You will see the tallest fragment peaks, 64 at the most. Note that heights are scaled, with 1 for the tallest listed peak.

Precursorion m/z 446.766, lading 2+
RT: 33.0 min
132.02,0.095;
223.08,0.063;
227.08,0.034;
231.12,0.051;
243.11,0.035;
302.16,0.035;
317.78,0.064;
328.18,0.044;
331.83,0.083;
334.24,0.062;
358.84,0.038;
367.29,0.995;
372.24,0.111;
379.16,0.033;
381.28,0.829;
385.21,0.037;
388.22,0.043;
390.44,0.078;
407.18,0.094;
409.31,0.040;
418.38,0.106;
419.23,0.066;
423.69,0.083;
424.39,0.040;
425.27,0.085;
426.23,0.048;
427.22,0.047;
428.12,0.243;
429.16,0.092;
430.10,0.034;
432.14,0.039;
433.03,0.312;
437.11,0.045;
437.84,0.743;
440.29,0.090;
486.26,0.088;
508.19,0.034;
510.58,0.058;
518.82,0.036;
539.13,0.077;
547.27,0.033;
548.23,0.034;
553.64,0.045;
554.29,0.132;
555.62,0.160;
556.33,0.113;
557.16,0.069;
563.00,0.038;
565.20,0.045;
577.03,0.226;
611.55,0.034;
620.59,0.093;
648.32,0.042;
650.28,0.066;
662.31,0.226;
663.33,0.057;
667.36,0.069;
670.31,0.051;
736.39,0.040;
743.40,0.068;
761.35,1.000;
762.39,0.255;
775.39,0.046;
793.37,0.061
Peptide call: VGIHTGPVL (99%)
Modified residues: none
Elemental formula: C41H69N11O11
Theoretical neutral mass: 891.5178 Da
Neutral mass: 891.517 Da
Residues whose order the peaks leave open: I3-H4
Peak assignments:
761.35	b8
381.28	b8 2+
437.84	precursor-H2O 2+
762.39	b8 isotope
662.31	b7
132.02	y1
407.18	b4
486.26	y5
331.83	b7 2+
743.40	b8-H2O
793.37	y8
663.33	b7 isotope
231.12	y2
775.39	y8-H2O
565.20	b6
328.18	y3
736.39	y7
385.21	y4
508.19	b5
547.27	b6-H2O
379.16	a4

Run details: MS instrument: Orbitrap Fusion ETD | fragmentation: CID. MS2 resolution: low (0.5 m/z tolerance). Sample: chemically synthesised peptides.